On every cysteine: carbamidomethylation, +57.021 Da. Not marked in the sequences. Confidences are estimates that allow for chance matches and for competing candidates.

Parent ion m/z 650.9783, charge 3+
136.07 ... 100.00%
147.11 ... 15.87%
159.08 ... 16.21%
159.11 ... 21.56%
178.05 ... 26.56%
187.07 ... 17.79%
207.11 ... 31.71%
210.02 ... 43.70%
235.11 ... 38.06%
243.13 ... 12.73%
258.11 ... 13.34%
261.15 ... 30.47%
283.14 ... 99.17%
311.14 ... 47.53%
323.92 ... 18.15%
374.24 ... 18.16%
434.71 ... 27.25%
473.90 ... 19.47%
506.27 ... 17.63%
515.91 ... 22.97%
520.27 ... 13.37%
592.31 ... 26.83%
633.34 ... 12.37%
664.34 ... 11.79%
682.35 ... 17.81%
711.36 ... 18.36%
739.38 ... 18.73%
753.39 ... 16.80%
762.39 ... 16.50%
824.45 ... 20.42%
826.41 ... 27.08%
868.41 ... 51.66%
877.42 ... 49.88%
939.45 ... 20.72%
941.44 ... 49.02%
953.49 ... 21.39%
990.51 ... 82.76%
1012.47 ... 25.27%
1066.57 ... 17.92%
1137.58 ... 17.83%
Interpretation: SLHSVSAADAADSFSMLNK - secure
Formula: C82H131N23O30S
Monoisotopic mass: 1949.9153 Da
Error: -1.1 ppm
Share of listed intensity explained: 33%
Backbone bonds with an ion: 11 of 18
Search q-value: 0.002
Precursor neutral mass: 1949.913 Da
Peptide ends: one end was not made by the enzyme
Stretches of unproven order: S1-A7, S15-M16
Labelled peaks: {"y1+": 147.11, "y2+": 261.15, "y3+": 374.24, "y5+": 592.31, "y6+": 739.38, "y7+": 826.41, "y8+": 941.44, "y9+": 1012.47, "b7+": 682.35, "b8+": 753.39, "b9+": 868.41, "b9++": 434.71, "b10+": 939.45, "b5-H2O+": 506.27, "b7-H2O+": 664.34, "int AAD": 258.11}

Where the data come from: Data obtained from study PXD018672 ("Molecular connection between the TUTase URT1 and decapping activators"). The analysed material came from Arabidopsis thaliana. Proteolytic enzyme: trypsin.